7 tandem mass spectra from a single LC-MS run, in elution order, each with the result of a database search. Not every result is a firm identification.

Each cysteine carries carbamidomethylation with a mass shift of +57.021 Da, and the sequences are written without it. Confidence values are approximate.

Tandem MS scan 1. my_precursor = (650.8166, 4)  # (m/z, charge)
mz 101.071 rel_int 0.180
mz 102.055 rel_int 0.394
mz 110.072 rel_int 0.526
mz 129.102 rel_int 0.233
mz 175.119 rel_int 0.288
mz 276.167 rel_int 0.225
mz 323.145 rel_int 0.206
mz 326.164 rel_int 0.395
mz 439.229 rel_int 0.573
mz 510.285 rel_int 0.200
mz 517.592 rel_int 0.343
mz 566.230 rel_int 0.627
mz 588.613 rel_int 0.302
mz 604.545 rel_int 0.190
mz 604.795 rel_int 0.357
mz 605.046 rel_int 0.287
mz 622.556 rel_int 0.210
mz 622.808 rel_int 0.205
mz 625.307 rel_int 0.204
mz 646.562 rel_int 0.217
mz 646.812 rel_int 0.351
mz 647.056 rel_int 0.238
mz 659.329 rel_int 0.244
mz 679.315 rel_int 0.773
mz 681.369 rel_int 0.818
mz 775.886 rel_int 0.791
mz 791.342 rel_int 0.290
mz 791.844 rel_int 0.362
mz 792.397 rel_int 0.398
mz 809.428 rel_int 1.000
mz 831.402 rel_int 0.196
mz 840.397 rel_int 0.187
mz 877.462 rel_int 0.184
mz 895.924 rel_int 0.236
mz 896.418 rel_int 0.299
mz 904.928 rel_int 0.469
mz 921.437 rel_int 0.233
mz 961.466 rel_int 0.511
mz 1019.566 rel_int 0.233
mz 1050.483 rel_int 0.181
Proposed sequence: NAHNEILEEPHHCPLQ[Deamidated]KYTRL
Confidence in the match: high
Bonds covered: 8 of 20
Fragment matches:
775.886 y12^2
679.315 b6
566.230 b5
110.072 imm H
961.466 y15^2
904.928 y14^2
792.397 b7
102.055 imm E
791.844 b13^2 isotope
646.812 precursor-17^4 isotope
517.592 y12^3
896.418 b15^2
791.342 b13^2
895.924 y14-18^2
921.437 b8
646.562 precursor-17^4
323.145 b3
831.402 y13-18^2
1050.483 b9

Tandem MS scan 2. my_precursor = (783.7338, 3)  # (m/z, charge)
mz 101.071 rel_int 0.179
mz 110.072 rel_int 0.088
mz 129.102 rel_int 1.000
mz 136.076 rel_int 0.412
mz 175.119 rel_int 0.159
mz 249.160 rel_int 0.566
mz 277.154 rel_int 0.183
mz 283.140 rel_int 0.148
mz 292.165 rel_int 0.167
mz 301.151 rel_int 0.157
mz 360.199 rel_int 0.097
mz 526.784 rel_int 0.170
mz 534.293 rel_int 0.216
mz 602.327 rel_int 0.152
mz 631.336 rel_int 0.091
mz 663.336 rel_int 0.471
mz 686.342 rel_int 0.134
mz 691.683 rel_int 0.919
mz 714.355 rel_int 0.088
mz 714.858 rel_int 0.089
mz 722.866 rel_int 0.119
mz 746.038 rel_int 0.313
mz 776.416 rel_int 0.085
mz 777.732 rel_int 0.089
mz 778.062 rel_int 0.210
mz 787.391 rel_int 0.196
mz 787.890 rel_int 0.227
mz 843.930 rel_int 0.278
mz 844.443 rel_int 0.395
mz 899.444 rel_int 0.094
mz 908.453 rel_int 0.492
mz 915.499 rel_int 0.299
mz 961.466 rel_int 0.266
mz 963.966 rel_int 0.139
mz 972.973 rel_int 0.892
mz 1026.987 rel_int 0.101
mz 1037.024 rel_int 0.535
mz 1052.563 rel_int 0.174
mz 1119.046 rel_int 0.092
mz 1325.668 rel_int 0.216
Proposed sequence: LYKEELEQTYHAKLEN[Deamidated]ARL
Confidence in the match: low
Alternative assignments: LYKEELEQ[Deamidated]TYHAKLENARL (very low)
Fragment matches (first sequence):
691.683 y17^3
972.973 y16^2
249.160 a2
1037.024 y17^2
908.453 y15^2
663.336 b5
136.076 imm Y
746.038 y18^3
915.499 y8
843.930 y14^2
787.890 y13^2 isotope
534.293 b4
778.062 precursor-17^3
787.391 y13^2
277.154 b2
101.071 imm Q
1052.563 y9
526.784 y9^2
292.165 int(YK)
963.966 y16-18^2
722.866 y12^2
899.444 y15-18^2
777.732 precursor-18^3
714.858 y12-17^2 isotope
110.072 imm H
714.355 y12-17^2
776.416 b6

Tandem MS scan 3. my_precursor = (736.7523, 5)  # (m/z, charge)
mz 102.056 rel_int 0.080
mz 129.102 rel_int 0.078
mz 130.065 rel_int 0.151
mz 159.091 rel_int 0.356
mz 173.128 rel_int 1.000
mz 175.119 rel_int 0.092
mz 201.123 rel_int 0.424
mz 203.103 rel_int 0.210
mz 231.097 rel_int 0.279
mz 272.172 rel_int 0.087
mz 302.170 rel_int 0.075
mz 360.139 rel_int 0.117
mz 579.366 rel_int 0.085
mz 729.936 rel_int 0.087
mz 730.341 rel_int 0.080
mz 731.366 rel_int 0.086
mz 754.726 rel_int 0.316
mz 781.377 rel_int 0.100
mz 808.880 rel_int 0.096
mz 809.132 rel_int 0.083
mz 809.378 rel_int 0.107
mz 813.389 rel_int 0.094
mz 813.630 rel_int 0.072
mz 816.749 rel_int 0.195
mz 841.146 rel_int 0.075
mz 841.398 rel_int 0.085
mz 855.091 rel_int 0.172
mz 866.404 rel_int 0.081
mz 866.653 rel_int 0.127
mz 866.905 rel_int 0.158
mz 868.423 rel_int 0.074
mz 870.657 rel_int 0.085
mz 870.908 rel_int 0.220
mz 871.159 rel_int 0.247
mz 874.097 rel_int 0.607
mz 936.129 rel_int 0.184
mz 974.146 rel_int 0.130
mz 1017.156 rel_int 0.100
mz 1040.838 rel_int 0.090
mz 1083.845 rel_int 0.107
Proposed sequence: SLTEEAENWGDGEPNNKKNKEDCVEIYIKRN
Confidence in the match: high
Bonds covered: 11 of 30
Fragment matches:
173.128 a2
874.097 y22^3
201.123 b2
159.091 imm W
754.726 y18^3
231.097 int(TE)
203.103 int(TE-28)
816.749 y20^3
936.129 y23^3
855.091 y21^3
974.146 y24^3
360.139 int(TEE)
1083.845 y27^3
1017.156 y25^3
1040.838 y26^3
102.056 imm E
302.170 b3

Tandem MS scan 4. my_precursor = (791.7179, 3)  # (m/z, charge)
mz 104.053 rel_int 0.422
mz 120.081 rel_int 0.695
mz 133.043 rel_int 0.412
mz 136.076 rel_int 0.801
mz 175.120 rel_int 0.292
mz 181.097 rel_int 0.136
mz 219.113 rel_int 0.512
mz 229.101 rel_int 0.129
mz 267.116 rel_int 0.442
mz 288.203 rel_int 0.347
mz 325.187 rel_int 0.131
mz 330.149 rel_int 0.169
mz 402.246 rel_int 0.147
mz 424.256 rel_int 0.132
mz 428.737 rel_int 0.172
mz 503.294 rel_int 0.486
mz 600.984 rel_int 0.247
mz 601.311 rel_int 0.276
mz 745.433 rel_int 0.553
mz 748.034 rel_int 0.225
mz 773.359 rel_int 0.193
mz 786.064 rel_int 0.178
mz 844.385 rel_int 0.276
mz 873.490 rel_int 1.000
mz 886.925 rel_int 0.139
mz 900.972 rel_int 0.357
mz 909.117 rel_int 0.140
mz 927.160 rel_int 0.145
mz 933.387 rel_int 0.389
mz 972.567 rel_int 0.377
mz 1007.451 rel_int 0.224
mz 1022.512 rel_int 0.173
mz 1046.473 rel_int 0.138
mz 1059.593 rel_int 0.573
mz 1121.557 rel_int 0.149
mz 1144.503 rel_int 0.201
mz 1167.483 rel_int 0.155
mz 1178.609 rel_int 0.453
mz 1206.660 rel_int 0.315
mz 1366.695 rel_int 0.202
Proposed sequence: MPTTGINEYCFSVQ[Deamidated]KTNLRI
Confidence in the match: low
Alternative assignments: MPTTGINEYCFSVQKTN[Deamidated]LRI (very low)
Fragment matches (first sequence):
136.076 imm Y
120.081 imm F
104.053 imm M
133.043 imm C(cam)
972.567 y8
288.203 y2
1206.660 y10
601.311 b6
844.385 b8
1007.451 b9
1366.695 y11
786.064 precursor-17^3
1022.512 y17^2
330.149 b3
1167.483 b10
1121.557 b19^2
886.925 y14^2
229.101 b2

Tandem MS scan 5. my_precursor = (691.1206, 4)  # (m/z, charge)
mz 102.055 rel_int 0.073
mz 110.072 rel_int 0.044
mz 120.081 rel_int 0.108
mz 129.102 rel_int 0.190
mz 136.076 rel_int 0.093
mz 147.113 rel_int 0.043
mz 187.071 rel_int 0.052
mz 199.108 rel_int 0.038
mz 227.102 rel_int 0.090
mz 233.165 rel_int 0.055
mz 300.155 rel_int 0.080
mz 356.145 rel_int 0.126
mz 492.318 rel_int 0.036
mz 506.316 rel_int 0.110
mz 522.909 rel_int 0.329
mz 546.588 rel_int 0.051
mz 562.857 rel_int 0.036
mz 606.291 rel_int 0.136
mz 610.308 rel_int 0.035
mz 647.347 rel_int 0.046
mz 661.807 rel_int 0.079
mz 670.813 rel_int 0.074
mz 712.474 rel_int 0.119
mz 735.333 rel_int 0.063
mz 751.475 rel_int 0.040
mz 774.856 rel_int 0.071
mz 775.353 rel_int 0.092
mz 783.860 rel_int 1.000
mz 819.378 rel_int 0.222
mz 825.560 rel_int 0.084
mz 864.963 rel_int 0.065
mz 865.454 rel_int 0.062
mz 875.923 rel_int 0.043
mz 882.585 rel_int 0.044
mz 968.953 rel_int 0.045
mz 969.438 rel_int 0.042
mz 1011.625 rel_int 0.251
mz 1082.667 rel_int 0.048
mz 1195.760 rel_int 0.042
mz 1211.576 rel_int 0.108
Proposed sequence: FLKPLLIGELAPEEPSQDHGKN[Deamidated]SKI
Confidence in the match: low
Alternative assignments: FLKPLLIGELAPEEPSQ[Deamidated]DHGKNSKI (very low)
Fragment matches (first sequence):
783.860 y14^2
522.909 y14^3
1011.625 b9
819.378 y15^2
606.291 y11^2
712.474 b6
506.316 b9^2
1211.576 y11
120.081 imm F
775.353 y14-17^2
825.560 b7
661.807 y12-18^2
670.813 y12^2
102.055 imm E
774.856 y14-18^2
735.333 y13^2
233.165 a2
546.588 y15^3
968.953 y18^2
110.072 imm H
882.585 b8
875.923 y16^2
1195.760 b11
562.857 b10^2

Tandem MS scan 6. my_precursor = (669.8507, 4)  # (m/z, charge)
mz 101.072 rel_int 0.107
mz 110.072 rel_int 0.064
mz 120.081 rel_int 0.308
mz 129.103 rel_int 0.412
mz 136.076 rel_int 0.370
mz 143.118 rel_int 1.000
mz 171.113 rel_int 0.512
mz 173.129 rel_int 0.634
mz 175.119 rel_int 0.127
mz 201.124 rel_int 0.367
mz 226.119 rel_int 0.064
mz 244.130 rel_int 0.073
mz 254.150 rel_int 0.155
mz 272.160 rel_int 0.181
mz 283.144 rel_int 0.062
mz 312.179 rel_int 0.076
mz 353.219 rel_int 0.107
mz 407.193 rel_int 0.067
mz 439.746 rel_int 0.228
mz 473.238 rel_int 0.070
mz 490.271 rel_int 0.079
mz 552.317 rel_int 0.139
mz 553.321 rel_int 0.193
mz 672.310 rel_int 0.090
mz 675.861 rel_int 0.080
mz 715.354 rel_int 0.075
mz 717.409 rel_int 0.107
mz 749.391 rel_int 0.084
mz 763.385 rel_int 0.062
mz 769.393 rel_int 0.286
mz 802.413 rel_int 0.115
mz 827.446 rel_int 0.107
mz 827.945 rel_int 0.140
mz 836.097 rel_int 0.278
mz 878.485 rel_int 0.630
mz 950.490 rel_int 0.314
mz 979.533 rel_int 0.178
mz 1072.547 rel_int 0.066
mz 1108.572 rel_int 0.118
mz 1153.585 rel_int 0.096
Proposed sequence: AVTVYDKPASFFKETPLDLQ[Deamidated]HRL
Confidence in the match: low
Fragment matches:
143.118 a2
173.129 int(VT-28)
171.113 b2
136.076 imm Y
201.124 int(VT)
950.490 y16^2
120.081 imm F
769.393 y19^3
836.097 y21^3
272.160 b3
254.150 b3-18
802.413 y20^3
353.219 b4-18
1153.585 y19^2
749.391 y12^2
675.861 y11^2
407.193 int(YDK)
110.072 imm H

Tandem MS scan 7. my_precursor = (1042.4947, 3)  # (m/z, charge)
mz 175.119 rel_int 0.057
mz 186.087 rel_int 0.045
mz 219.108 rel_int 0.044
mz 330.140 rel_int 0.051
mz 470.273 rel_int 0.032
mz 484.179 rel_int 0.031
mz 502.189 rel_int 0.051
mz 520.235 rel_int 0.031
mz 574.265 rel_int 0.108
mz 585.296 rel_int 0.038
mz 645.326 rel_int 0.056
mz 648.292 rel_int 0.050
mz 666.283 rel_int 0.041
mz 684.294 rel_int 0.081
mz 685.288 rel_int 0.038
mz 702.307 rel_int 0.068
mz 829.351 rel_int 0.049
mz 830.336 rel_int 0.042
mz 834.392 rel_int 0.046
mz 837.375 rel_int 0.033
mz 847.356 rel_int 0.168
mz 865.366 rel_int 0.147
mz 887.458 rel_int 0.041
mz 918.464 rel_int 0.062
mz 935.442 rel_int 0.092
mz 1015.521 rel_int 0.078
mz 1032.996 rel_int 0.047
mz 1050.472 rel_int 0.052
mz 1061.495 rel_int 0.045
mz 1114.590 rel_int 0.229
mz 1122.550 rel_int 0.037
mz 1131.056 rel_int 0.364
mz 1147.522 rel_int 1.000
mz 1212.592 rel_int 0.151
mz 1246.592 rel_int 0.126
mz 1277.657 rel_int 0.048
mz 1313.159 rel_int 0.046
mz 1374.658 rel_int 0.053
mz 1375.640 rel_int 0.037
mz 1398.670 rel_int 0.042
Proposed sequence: GSGQGDSLYPVGYLDKQ[Deamidated]VPDTSVQETDRI
Confidence in the match: very low
Alternative assignments: GSGQGDSLYPVGYLDKQVPDTSVQ[Deamidated]ETDRI (very low)
Fragment matches (first sequence):
1131.056 y20^2
847.356 b9-18
1212.592 y21^2
865.366 b9
684.294 b8-18
702.307 b8
645.326 int(PVGYLD)
330.140 b4
502.189 b6
1032.996 y18^2
1061.495 b11
1398.670 y25^2
685.288 b8-17
1122.550 y20-17^2
837.375 a9
484.179 b6-18

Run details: The sample material stems from Homo sapiens. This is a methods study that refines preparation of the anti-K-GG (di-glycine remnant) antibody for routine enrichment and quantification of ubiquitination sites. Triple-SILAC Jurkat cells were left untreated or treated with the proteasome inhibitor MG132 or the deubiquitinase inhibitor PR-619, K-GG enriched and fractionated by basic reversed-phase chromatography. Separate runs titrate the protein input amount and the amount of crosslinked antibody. Recorded for this sample: extract: K-GG peptide immunoprecipitation; dose: 15 mg protein input. Peptides were fragmented with HCD.